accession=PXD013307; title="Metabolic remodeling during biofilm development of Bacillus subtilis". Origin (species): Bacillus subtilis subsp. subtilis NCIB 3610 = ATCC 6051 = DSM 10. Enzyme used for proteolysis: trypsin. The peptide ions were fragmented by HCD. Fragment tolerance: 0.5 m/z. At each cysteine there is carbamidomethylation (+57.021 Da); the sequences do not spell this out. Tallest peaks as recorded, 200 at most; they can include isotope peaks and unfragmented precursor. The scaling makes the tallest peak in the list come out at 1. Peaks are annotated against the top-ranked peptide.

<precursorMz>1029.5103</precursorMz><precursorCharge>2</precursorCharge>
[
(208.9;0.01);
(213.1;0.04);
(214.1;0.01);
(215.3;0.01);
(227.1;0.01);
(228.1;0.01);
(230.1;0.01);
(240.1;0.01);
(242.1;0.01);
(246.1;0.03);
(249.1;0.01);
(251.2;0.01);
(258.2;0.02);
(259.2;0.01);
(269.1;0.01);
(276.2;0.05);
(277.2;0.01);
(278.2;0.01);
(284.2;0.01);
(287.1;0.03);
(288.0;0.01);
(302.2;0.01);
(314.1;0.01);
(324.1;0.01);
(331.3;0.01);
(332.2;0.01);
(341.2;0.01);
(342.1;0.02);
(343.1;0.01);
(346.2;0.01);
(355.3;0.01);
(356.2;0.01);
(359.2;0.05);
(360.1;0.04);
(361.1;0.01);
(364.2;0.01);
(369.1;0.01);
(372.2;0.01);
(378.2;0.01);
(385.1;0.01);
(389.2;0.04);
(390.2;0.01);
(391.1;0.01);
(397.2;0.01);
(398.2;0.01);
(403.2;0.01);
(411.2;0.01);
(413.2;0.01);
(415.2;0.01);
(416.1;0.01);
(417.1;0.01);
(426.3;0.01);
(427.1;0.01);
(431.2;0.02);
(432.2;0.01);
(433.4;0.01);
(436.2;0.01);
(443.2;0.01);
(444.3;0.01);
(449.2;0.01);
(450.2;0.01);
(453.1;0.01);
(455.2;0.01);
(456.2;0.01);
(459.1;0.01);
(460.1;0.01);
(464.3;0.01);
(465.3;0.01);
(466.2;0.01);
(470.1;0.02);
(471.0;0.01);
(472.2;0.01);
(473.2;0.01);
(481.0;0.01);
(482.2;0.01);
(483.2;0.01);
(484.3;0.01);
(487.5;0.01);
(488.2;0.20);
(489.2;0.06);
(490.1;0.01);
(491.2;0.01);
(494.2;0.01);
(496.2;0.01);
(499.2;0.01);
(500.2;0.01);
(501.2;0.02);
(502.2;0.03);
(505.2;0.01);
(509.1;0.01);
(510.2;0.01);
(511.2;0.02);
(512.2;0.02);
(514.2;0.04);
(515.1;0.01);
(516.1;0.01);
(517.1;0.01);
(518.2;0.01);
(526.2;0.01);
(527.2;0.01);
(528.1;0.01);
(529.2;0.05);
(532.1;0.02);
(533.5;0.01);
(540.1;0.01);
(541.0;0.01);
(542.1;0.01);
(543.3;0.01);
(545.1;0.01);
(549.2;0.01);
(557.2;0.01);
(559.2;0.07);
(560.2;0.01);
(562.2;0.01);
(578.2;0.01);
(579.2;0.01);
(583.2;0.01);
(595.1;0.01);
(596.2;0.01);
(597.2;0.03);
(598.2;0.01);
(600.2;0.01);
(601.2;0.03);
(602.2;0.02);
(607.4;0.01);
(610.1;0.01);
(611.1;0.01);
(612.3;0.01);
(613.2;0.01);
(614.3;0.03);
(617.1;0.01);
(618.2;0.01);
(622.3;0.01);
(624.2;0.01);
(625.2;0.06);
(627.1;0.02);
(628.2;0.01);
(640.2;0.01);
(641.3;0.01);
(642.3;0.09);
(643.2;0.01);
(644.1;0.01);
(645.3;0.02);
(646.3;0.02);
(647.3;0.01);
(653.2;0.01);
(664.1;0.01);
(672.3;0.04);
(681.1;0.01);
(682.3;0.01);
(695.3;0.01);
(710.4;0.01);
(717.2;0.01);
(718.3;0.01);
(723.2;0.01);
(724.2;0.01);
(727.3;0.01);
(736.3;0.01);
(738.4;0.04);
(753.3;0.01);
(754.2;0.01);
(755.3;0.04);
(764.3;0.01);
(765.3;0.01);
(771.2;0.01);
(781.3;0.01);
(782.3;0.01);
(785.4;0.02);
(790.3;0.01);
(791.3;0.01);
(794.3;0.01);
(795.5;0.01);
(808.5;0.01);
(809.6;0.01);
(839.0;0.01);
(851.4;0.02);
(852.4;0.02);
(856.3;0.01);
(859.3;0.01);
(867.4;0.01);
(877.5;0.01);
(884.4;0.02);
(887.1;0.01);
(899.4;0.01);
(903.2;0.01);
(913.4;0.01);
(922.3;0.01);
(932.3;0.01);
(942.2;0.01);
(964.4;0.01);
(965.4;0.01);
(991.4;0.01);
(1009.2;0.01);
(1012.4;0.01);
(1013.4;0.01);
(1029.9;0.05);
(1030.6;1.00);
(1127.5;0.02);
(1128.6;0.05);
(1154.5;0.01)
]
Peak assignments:
  276.2 y2 +EK
  391.1 y3 +D
  488.2 y4 +P
  601.2 y5 +I
  764.3 y6 +Y
  851.4 y7 +S
  964.4 y8 +I
  1127.5 y9 +Y
  287.1 b3 +TGQ
  499.2 b5 +PD
  258.2 y2-H2O
  470.1 y4-H2O
  489.2 y4 13C
  765.3 y6 13C
Candidates, best first:
1. TGQPDFATIYISYIPDEK | confident, 99%
PTMs: none
Chemical formula: C95H140N20O31
Precursor mass error: +3.3 ppm
Bond coverage: 10 of 17
Protein: NADPH-dependent 7-cyano-7-deazaguanine reductase (queF, O31678)
Position in protein: 59-76
Taxon: Bacillus subtilis
Residues the ladder does not order: T1-Q3, P4-D5, F6-I9, E17-K18